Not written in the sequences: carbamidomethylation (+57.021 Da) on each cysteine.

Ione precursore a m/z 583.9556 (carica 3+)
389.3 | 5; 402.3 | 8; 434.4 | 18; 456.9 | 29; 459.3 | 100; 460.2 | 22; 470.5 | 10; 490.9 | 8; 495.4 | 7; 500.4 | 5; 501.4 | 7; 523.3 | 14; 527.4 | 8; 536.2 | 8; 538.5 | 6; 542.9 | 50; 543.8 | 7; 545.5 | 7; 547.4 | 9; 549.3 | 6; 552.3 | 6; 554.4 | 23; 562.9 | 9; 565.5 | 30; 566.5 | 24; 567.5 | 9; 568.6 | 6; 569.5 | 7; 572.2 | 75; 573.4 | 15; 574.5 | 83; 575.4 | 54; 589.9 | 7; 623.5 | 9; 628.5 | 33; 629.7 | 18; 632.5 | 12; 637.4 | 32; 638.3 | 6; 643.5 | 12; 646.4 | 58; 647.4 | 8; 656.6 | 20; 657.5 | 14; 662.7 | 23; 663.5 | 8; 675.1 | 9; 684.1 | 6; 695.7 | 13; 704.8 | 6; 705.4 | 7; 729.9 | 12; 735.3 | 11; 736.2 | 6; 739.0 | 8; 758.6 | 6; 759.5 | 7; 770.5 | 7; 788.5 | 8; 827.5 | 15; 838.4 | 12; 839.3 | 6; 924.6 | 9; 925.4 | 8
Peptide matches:
#1 ASTPHAADSPGDALGQVR (99%)
Modified residues: none | Precursor error: +0.5 ppm | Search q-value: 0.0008 | Protein's organism: Chlamydomonas reinhardtii | Neutral mass: 1748.845 Da
Peaks accounted for:
389.3 | 5 [none]; 402.3 | 8 [y3]; 434.4 | 18 [none]; 456.9 | 29 [y9++]; 459.3 | 100 [y4]; 460.2 | 22 [y4 isotope]; 470.5 | 10 [none]; 490.9 | 8 [none]; 495.4 | 7 [none]; 500.4 | 5 [y10++]; 501.4 | 7 [none]; 523.3 | 14 [none]; 527.4 | 8 [none]; 536.2 | 8 [none]; 538.5 | 6 [none]; 542.9 | 50 [none]; 543.8 | 7 [none]; 545.5 | 7 [none]; 547.4 | 9 [none]; 549.3 | 6 [none]; 552.3 | 6 [none]; 554.4 | 23 [b12++ or y5-H2O]; 562.9 | 9 [none]; 565.5 | 30 [none]; 566.5 | 24 [none]; 567.5 | 9 [none]; 568.6 | 6 [none]; 569.5 | 7 [none]; 572.2 | 75 [y5]; 573.4 | 15 [none]; 574.5 | 83 [none]; 575.4 | 54 [none]; 589.9 | 7 [b13++]; 623.5 | 9 [none]; 628.5 | 33 [none]; 629.7 | 18 [none]; 632.5 | 12 [none]; 637.4 | 32 [b14-H2O++]; 638.3 | 6 [none]; 643.5 | 12 [y6]; 646.4 | 58 [b14++]; 647.4 | 8 [none]; 656.6 | 20 [none]; 657.5 | 14 [none]; 662.7 | 23 [none]; 663.5 | 8 [none]; 675.1 | 9 [b15++]; 684.1 | 6 [none]; 695.7 | 13 [none]; 704.8 | 6 [none]; 705.4 | 7 [none]; 729.9 | 12 [none]; 735.3 | 11 [none]; 736.2 | 6 [none]; 739.0 | 8 [b16++]; 758.6 | 6 [y7]; 759.5 | 7 [none]; 770.5 | 7 [none]; 788.5 | 8 [b17++]; 827.5 | 15 [none]; 838.4 | 12 [b9]; 839.3 | 6 [b9 isotope]; 924.6 | 9 [none]; 925.4 | 8 [none]

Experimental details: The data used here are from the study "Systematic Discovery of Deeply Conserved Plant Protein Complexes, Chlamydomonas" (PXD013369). Sample source (organism): Chlamydomonas reinhardtii. The sample: run type: fraction series; strain: UTEX 2337 (cell wall-less); material: whole cells; extract: nuclear extract (CelLytic PN kit); method: size exclusion fractionation (BioSep-SEC-s4000), Orbitrap Fusion; fraction: 27. Protease for the digest: trypsin. MS2 resolution: low (0.5 m/z tolerance).